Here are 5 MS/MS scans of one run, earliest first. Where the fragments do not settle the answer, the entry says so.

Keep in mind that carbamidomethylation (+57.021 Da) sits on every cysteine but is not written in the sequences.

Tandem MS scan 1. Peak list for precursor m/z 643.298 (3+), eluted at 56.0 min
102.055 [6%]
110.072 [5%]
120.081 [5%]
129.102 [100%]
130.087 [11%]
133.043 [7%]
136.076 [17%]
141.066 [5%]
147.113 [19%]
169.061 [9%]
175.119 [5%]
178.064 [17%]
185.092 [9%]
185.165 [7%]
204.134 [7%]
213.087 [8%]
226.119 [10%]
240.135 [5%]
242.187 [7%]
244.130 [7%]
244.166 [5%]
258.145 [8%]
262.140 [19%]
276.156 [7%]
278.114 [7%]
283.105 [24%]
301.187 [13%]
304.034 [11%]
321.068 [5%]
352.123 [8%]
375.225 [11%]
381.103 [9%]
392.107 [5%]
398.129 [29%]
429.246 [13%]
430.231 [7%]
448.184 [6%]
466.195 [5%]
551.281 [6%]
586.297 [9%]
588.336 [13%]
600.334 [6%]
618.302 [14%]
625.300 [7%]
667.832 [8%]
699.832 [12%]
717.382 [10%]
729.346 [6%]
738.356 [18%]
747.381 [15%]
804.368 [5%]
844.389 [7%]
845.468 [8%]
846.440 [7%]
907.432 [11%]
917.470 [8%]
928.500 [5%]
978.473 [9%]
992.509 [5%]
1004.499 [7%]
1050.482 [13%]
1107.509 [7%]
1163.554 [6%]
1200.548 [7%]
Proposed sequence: EGNDLYNEM[Oxidation]KEGGVLDK with an M+1 precursor [0.99]
Elemental formula: C80H127N21O32S
Backbone bonds with an ion: 9 of 16
Protein's organism: Helicobacter cinaedi
Observed mass: 1926.872 Da (M+1 peak)
Peaks accounted for:
102.055 [6%] a(1)
110.072 [5%] unassigned
120.081 [5%] unassigned
129.102 [100%] y(1)-18
130.087 [11%] y(1)-17
133.043 [7%] unassigned
136.076 [17%] imm Y
141.066 [5%] unassigned
147.113 [19%] y(1)
169.061 [9%] b(2)-18
175.119 [5%] unassigned
178.064 [17%] unassigned
185.092 [9%] unassigned
185.165 [7%] unassigned
204.134 [7%] unassigned
213.087 [8%] unassigned
226.119 [10%] unassigned
240.135 [5%] unassigned
242.187 [7%] unassigned
244.130 [7%] y(2)-18
244.166 [5%] unassigned
258.145 [8%] unassigned
262.140 [19%] y(2)
276.156 [7%] unassigned
278.114 [7%] unassigned
283.105 [24%] b(3)-18
301.187 [13%] unassigned
304.034 [11%] unassigned
321.068 [5%] unassigned
352.123 [8%] unassigned
375.225 [11%] y(3)
381.103 [9%] unassigned
392.107 [5%] unassigned
398.129 [29%] b(4)-18
429.246 [13%] unassigned
430.231 [7%] unassigned
448.184 [6%] unassigned
466.195 [5%] unassigned
551.281 [6%] unassigned
586.297 [9%] unassigned
588.336 [13%] y(6)
600.334 [6%] unassigned
618.302 [14%] y(11)^2
625.300 [7%] unassigned
667.832 [8%] y(12)-64^2
699.832 [12%] y(12)^2
717.382 [10%] y(7)
729.346 [6%] unassigned
738.356 [18%] unassigned
747.381 [15%] unassigned
804.368 [5%] unassigned
844.389 [7%] unassigned
845.468 [8%] y(8)
846.440 [7%] unassigned
907.432 [11%] unassigned
917.470 [8%] unassigned
928.500 [5%] unassigned
978.473 [9%] unassigned
992.509 [5%] y(9)
1004.499 [7%] unassigned
1050.482 [13%] unassigned
1107.509 [7%] unassigned
1163.554 [6%] unassigned
1200.548 [7%] unassigned

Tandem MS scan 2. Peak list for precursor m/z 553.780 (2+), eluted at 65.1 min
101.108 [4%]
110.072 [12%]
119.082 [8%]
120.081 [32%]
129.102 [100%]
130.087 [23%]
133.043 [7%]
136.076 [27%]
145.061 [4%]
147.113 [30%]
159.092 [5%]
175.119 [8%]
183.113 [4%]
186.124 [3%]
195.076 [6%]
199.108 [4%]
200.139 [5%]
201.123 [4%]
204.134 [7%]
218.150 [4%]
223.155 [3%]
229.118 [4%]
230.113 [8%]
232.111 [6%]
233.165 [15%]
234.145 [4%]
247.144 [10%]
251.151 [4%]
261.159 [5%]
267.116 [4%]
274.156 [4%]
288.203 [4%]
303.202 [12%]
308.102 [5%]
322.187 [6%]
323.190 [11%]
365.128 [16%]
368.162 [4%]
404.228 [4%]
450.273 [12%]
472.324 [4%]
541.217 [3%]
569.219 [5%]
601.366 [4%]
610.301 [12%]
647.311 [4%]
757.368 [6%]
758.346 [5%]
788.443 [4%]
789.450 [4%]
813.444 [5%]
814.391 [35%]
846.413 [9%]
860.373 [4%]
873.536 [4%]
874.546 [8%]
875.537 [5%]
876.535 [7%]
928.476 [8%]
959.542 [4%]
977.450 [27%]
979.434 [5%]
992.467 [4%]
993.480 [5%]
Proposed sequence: KYGFCFGVK with an M+1 precursor [0.99]
Elemental formula: C53H76N12O12S
Backbone bonds with an ion: 8 of 8
Protein's organism: Helicobacter cinaedi
Observed mass: 1105.545 Da (M+1 peak)
Peaks accounted for:
101.108 [4%] a(1)
110.072 [12%] unassigned
119.082 [8%] unassigned
120.081 [32%] imm F
129.102 [100%] y(1)-18
130.087 [23%] y(1)-17
133.043 [7%] imm C(cam)
136.076 [27%] imm Y
145.061 [4%] unassigned
147.113 [30%] y(1)
159.092 [5%] unassigned
175.119 [8%] unassigned
183.113 [4%] unassigned
186.124 [3%] unassigned
195.076 [6%] unassigned
199.108 [4%] unassigned
200.139 [5%] unassigned
201.123 [4%] unassigned
204.134 [7%] unassigned
218.150 [4%] unassigned
223.155 [3%] unassigned
229.118 [4%] unassigned
230.113 [8%] unassigned
232.111 [6%] unassigned
233.165 [15%] unassigned
234.145 [4%] unassigned
247.144 [10%] unassigned
251.151 [4%] unassigned
261.159 [5%] unassigned
267.116 [4%] unassigned
274.156 [4%] b(2)-18
288.203 [4%] unassigned
303.202 [12%] y(3)
308.102 [5%] unassigned
322.187 [6%] unassigned
323.190 [11%] unassigned
365.128 [16%] int(GFC)
368.162 [4%] int(YGF)
404.228 [4%] unassigned
450.273 [12%] y(4)
472.324 [4%] unassigned
541.217 [3%] unassigned
569.219 [5%] unassigned
601.366 [4%] unassigned
610.301 [12%] y(5)
647.311 [4%] unassigned
757.368 [6%] y(6)
758.346 [5%] unassigned
788.443 [4%] unassigned
789.450 [4%] unassigned
813.444 [5%] unassigned
814.391 [35%] y(7)
846.413 [9%] unassigned
860.373 [4%] b(7)
873.536 [4%] unassigned
874.546 [8%] unassigned
875.537 [5%] unassigned
876.535 [7%] unassigned
928.476 [8%] unassigned
959.542 [4%] unassigned
977.450 [27%] y(8)
979.434 [5%] unassigned
992.467 [4%] unassigned
993.480 [5%] unassigned

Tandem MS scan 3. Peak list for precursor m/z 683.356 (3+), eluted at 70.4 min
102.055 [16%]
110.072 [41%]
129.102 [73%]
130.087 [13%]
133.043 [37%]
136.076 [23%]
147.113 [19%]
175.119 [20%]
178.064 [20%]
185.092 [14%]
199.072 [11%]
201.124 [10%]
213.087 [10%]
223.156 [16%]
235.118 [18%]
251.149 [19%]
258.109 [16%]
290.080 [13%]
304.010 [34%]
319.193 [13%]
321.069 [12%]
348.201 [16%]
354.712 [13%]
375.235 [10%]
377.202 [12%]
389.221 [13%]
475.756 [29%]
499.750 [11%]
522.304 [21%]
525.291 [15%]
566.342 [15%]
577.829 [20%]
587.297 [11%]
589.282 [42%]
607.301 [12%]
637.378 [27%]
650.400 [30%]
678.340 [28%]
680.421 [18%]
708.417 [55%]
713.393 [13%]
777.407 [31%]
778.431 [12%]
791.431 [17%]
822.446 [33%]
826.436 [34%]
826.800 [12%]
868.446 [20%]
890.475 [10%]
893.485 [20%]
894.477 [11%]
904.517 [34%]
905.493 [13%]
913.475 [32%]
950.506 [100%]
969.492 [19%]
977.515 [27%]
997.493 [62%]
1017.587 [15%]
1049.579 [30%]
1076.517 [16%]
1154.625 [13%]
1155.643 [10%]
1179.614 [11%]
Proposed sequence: RPALAGAACEVGAGDKFSLR with an M+2 precursor [0.90]
Elemental formula: C87H144N28O27S
Backbone bonds with an ion: 12 of 19
Observed mass: 2047.046 Da (M+2 peak)
Peaks accounted for:
102.055 [16%] imm E
110.072 [41%] unassigned
129.102 [73%] unassigned
130.087 [13%] unassigned
133.043 [37%] imm C(cam)
136.076 [23%] unassigned
147.113 [19%] unassigned
175.119 [20%] y(1)
178.064 [20%] unassigned
185.092 [14%] unassigned
199.072 [11%] unassigned
201.124 [10%] unassigned
213.087 [10%] unassigned
223.156 [16%] unassigned
235.118 [18%] unassigned
251.149 [19%] unassigned
258.109 [16%] unassigned
290.080 [13%] unassigned
304.010 [34%] unassigned
319.193 [13%] b(7)^2
321.069 [12%] unassigned
348.201 [16%] unassigned
354.712 [13%] b(8)^2
375.235 [10%] y(3)
377.202 [12%] unassigned
389.221 [13%] unassigned
475.756 [29%] y(9)^2
499.750 [11%] unassigned
522.304 [21%] y(4)
525.291 [15%] y(10)^2
566.342 [15%] b(6)
577.829 [20%] unassigned
587.297 [11%] unassigned
589.282 [42%] unassigned
607.301 [12%] unassigned
637.378 [27%] b(7)
650.400 [30%] y(5)
678.340 [28%] unassigned
680.421 [18%] a(8)
708.417 [55%] b(8)
713.393 [13%] unassigned
777.407 [31%] unassigned
778.431 [12%] unassigned
791.431 [17%] unassigned
822.446 [33%] y(7)
826.436 [34%] unassigned
826.800 [12%] unassigned
868.446 [20%] b(9)
890.475 [10%] unassigned
893.485 [20%] y(8)
894.477 [11%] unassigned
904.517 [34%] unassigned
905.493 [13%] unassigned
913.475 [32%] unassigned
950.506 [100%] y(9)
969.492 [19%] a(10)
977.515 [27%] unassigned
997.493 [62%] b(10)
1017.587 [15%] unassigned
1049.579 [30%] y(10)
1076.517 [16%] unassigned
1154.625 [13%] unassigned
1155.643 [10%] unassigned
1179.614 [11%] unassigned

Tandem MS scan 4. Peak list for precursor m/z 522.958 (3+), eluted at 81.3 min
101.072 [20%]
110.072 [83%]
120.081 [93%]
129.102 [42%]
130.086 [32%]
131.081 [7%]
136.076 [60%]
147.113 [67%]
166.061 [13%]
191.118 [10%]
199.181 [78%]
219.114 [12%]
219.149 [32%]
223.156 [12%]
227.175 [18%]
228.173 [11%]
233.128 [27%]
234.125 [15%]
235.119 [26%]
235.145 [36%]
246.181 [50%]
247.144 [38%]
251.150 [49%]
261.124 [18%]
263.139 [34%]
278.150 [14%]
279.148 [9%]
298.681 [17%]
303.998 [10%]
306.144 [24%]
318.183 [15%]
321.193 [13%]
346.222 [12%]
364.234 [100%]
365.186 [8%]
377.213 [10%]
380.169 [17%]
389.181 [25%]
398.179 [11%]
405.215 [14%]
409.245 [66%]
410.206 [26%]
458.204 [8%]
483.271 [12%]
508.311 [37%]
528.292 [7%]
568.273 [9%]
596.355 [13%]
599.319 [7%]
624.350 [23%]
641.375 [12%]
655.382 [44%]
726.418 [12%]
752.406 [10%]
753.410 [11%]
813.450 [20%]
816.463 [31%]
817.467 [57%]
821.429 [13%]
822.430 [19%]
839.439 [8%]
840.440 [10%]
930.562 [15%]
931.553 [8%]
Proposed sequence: ILHPYQSAFVYVK with an M+2 precursor [0.99]
Elemental formula: C77H113N17O18
Backbone bonds with an ion: 10 of 12
Protein's organism: Helicobacter cinaedi
Observed mass: 1565.852 Da (M+2 peak)
Peaks accounted for:
101.072 [20%] imm Q
110.072 [83%] imm H
120.081 [93%] imm F
129.102 [42%] y(1)-18
130.086 [32%] y(1)-17
131.081 [7%] unassigned
136.076 [60%] imm Y
147.113 [67%] y(1)
166.061 [13%] unassigned
191.118 [10%] int(AF-28)
199.181 [78%] a(2)
219.114 [12%] int(AF)
219.149 [32%] int(FV-28)
223.156 [12%] int(LH-28)
227.175 [18%] b(2)
228.173 [11%] unassigned
233.128 [27%] int(PY-28)
234.125 [15%] unassigned
235.119 [26%] int(HP)
235.145 [36%] int(VY-28)
246.181 [50%] y(2)
247.144 [38%] int(FV)
251.150 [49%] int(LH)
261.124 [18%] int(PY)
263.139 [34%] int(VY)
278.150 [14%] unassigned
279.148 [9%] unassigned
298.681 [17%] unassigned
303.998 [10%] unassigned
306.144 [24%] int(SAF)
318.183 [15%] int(AFV)
321.193 [13%] unassigned
346.222 [12%] b(3)-18
364.234 [100%] b(3)
365.186 [8%] unassigned
377.213 [10%] unassigned
380.169 [17%] unassigned
389.181 [25%] int(PYQ)
398.179 [11%] int(HPY)
405.215 [14%] int(SAFV)
409.245 [66%] y(3)
410.206 [26%] int(FVY)
458.204 [8%] unassigned
483.271 [12%] unassigned
508.311 [37%] y(4)
528.292 [7%] unassigned
568.273 [9%] unassigned
596.355 [13%] a(5)
599.319 [7%] unassigned
624.350 [23%] b(5)
641.375 [12%] unassigned
655.382 [44%] y(5)
726.418 [12%] y(6)
752.406 [10%] b(6)
753.410 [11%] b(6) 13C
813.450 [20%] y(7)
816.463 [31%] unassigned
817.467 [57%] unassigned
821.429 [13%] b(7)-18
822.430 [19%] b(7)-18 13C
839.439 [8%] b(7)
840.440 [10%] b(7) 13C
930.562 [15%] unassigned
931.553 [8%] unassigned

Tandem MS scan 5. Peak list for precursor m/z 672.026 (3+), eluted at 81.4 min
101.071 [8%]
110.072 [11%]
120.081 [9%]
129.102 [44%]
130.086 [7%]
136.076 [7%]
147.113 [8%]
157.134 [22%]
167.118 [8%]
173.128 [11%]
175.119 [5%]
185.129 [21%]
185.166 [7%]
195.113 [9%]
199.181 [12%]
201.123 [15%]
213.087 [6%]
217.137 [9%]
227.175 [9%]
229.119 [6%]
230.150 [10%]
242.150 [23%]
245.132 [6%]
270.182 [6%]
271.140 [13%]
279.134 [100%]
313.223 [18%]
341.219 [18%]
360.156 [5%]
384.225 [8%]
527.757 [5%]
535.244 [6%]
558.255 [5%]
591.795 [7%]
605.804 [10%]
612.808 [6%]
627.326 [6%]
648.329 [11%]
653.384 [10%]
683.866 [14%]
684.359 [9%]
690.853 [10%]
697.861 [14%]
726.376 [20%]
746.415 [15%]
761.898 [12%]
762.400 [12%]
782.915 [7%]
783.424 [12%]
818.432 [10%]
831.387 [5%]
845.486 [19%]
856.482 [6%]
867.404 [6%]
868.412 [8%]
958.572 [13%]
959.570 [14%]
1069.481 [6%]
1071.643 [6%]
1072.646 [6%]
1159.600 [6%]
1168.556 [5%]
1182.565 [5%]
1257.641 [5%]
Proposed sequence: KDFVHIASAHYKPKDEK with an M+1 precursor [0.60] / AAAGGGGRGMRVVEKPEMLK [0.10]
Observed mass: 2013.056 Da (M+1 peak)
Peaks accounted for (top candidate):
101.071 [8%] unassigned
110.072 [11%] imm H
120.081 [9%] imm F
129.102 [44%] y(1)-18
130.086 [7%] y(1)-17
136.076 [7%] imm Y
147.113 [8%] y(1)
157.134 [22%] unassigned
167.118 [8%] unassigned
173.128 [11%] unassigned
175.119 [5%] unassigned
185.129 [21%] unassigned
185.166 [7%] unassigned
195.113 [9%] unassigned
199.181 [12%] unassigned
201.123 [15%] unassigned
213.087 [6%] unassigned
217.137 [9%] unassigned
227.175 [9%] unassigned
229.119 [6%] unassigned
230.150 [10%] unassigned
242.150 [23%] unassigned
245.132 [6%] unassigned
270.182 [6%] unassigned
271.140 [13%] unassigned
279.134 [100%] unassigned
313.223 [18%] unassigned
341.219 [18%] unassigned
360.156 [5%] unassigned
384.225 [8%] unassigned
527.757 [5%] unassigned
535.244 [6%] unassigned
558.255 [5%] unassigned
591.795 [7%] unassigned
605.804 [10%] unassigned
612.808 [6%] unassigned
627.326 [6%] b(5)
648.329 [11%] unassigned
653.384 [10%] unassigned
683.866 [14%] unassigned
684.359 [9%] unassigned
690.853 [10%] b(12)-17^2
697.861 [14%] unassigned
726.376 [20%] unassigned
746.415 [15%] unassigned
761.898 [12%] unassigned
762.400 [12%] y(13)^2
782.915 [7%] unassigned
783.424 [12%] unassigned
818.432 [10%] unassigned
831.387 [5%] unassigned
845.486 [19%] unassigned
856.482 [6%] unassigned
867.404 [6%] unassigned
868.412 [8%] unassigned
958.572 [13%] unassigned
959.570 [14%] unassigned
1069.481 [6%] unassigned
1071.643 [6%] unassigned
1072.646 [6%] unassigned
1159.600 [6%] unassigned
1168.556 [5%] unassigned
1182.565 [5%] unassigned
1257.641 [5%] unassigned

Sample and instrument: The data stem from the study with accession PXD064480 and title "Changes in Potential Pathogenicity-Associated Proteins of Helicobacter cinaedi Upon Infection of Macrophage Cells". The specimen is from Helicobacter cinaedi CCUG 18818 = ATCC BAA-847. Bacterial cells lysed in SDS/urea, reduced with DTT, alkylated with iodoacetamide, trypsin digested, StageTip desalted; nanoLC on 50 cm C18 column, Q Exactive HF-X DDA top-15 HCD; Mascot and X! Tandem search. Sample details: strain: ATCC BAA-847. For digestion, trypsin was used.